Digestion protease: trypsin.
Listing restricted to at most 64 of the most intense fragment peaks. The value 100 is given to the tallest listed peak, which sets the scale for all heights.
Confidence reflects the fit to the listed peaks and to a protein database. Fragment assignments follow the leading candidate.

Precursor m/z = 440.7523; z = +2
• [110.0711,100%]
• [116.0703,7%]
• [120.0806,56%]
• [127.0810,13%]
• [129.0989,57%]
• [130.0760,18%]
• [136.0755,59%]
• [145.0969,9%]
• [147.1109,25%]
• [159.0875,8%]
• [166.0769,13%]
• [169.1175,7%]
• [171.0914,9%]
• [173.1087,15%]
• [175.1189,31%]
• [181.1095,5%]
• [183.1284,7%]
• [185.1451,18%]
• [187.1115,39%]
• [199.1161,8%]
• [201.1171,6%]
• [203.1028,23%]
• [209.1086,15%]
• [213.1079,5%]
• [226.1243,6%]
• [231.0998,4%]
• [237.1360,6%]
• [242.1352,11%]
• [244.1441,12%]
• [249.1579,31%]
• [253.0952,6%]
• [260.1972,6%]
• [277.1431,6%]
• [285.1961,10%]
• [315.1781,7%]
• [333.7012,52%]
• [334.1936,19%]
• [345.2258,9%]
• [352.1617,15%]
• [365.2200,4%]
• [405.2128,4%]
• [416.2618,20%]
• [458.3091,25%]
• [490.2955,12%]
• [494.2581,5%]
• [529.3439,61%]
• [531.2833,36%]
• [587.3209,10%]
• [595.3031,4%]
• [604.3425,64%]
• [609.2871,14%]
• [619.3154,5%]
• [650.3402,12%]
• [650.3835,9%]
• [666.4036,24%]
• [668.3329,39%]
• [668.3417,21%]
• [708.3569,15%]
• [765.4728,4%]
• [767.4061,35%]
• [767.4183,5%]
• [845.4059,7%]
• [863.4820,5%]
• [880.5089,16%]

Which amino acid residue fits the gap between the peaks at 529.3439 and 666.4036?
The step is 137.0597; histidine (H) has residue mass 137.0589 and matches it.

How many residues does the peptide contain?
The peptide has 8 residues.

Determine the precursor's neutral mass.
Using (m/z − 1.00728) × 2, the mass is 879.490 Da.

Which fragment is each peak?
immonium H: 110.0711
y1: 175.1189
y3: 345.2258
b3: 352.1617
y4: 458.3091
y5: 529.3439
y6: 666.4036
y7: 765.4728

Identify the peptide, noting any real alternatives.
DVHAIGIR
Reliability: 99%
Close rivals: -

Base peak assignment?
At m/z 110.0711: immonium H, corresponding to the immonium ion of histidine.